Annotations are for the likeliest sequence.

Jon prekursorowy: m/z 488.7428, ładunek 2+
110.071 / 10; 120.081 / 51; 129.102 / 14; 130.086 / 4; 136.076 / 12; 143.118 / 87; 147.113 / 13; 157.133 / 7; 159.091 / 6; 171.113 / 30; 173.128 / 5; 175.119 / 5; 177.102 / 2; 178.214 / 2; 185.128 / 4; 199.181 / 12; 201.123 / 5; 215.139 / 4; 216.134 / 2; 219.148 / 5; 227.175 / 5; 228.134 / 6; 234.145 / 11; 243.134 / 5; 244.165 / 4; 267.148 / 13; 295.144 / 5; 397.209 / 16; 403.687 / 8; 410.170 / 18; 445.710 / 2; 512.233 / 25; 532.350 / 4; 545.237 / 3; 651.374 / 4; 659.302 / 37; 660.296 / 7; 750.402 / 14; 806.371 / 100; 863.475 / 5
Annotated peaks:
m/z 147.113: y1
m/z 234.145: y2
m/z 397.209: y3
m/z 512.233: y4
m/z 659.302: y5
m/z 806.371: y6
m/z 403.687: y6(2+)
m/z 171.113: b2
m/z 129.102: y1-H2O
m/z 130.086: y1-NH3
m/z 216.134: y2-H2O
m/z 143.118: a2
m/z 267.148: int FF-CO
m/z 295.144: int FF
m/z 410.170: int FFD
m/z 120.081: immonium F
m/z 136.076: immonium Y
m/z 660.296: y5 isotope
Sequence: AVFFDYSK [secure, 99%]
Formula: C48H65N9O13
Theoretical neutral mass: 975.4702 Da
Mass error: +0.9 ppm
Explained intensity: 79%

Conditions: Experimental condition: run type: standard; material: synthetic tryptic peptide pool. MS/MS on Orbitrap Fusion ETD, fragmentation by HCD. Origin: chemical peptide synthesis.